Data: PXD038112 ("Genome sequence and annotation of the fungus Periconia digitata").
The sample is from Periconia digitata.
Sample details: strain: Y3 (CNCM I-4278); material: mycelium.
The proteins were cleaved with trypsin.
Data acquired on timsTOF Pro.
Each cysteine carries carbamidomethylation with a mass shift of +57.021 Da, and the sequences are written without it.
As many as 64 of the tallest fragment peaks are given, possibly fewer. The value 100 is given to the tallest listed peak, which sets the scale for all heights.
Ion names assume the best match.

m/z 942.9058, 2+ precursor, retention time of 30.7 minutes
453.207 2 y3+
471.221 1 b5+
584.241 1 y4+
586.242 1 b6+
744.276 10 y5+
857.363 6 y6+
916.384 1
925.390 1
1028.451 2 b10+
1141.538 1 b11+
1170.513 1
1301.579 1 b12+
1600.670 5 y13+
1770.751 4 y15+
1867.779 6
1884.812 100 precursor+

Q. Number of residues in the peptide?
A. Peptide length = 16 residues.

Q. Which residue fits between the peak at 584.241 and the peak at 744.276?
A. The gap amounts to 160.035; the matching residue is cysteine (C) with carbamidomethylation at residue mass 160.031.

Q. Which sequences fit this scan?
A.
- NGIGEDQSNILCMDYR: almost certain